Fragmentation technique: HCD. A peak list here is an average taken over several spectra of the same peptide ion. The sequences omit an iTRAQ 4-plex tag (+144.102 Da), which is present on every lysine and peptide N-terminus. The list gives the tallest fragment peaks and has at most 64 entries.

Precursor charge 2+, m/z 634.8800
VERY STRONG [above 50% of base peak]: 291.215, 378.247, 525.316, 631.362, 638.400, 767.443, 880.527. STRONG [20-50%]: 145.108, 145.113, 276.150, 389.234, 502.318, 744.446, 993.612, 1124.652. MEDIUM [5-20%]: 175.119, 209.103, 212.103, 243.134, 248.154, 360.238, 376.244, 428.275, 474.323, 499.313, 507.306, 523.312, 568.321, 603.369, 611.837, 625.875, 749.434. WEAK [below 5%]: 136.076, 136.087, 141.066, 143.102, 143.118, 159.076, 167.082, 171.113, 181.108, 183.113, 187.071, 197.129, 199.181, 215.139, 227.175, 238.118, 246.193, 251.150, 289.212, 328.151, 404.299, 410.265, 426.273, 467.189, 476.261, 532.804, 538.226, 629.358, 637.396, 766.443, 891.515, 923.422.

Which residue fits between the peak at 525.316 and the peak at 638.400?
They sit 113.084 apart, and that matches leucine or isoleucine (L/I) (residue mass 113.084).

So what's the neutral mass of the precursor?
M = (m/z − 1.00728) × 2 = 1267.745 Da.

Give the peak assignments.
145.108 is cleaved tag; 199.181 is int IL-CO; 215.139 is int LE-CO; 227.175 is int IL; 243.134 is int LE; 248.154 is a1; 276.150 is b1; 291.215 is y1; 360.238 is y2-H2O; 378.247 is y2; 389.234 is b2; 474.323 is a3; 502.318 is b3; 507.306 is y3-H2O; 525.316 is y3; 603.369 is a4; 625.875 is p-H2O^2+; 631.362 is b4; 638.400 is y4; 744.446 is b5; 749.434 is y5-H2O; 767.443 is y5; 880.527 is y6; 891.515 is b6; 993.612 is y7

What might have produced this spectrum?
MILELFSK
Probability: 0.99

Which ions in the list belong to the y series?
y1, y2, y3, y4, y5, y6 and y7.

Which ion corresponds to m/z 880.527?
m/z: 880.527 | Ion: y6 | Description: the last 6 residues (LELFSK), charge 1+